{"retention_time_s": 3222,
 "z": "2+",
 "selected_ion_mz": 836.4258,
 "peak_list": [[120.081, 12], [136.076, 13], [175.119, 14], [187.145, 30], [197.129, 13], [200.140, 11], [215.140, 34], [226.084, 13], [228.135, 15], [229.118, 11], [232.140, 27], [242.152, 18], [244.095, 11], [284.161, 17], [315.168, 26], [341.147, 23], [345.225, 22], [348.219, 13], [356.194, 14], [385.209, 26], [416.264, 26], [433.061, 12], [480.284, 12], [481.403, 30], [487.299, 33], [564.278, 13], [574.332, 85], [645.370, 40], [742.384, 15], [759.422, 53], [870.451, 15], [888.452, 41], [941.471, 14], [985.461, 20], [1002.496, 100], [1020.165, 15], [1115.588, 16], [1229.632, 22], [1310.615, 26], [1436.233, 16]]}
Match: SNLQNINENASAALGR
Certainty: 99%
Modifications: none
Theoretical neutral mass: 1670.8336 Da
Error: +2.1 ppm
Bond coverage: 13 of 15
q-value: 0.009
From protein: Flagellin (fliC, Q884Y7)
Neutral mass: 1670.837 Da
Residues the ladder does not order: S1-L3
Identified fragments: y1 175.12, y2 232.14, y3 345.23, y4 416.26, y5 487.30, y6 574.33, y7 645.37, y8 759.42, y9 888.45, y10 1002.50, y11 1115.59, y12 1229.63, b3 315.17, y8-NH3 742.38, y9-H2O 870.45, y10-NH3 985.46, b13-NH3 1310.62, internal NL-CO 200.14, internal NE-H2O 226.08, internal NL 228.14, internal LQ 242.15, internal NE 244.10, internal NLQ 356.19

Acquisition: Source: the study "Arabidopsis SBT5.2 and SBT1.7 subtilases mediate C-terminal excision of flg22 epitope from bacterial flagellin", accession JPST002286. Proteolysis was carried out with trypsin. Instrument: Q Exactive, HCD.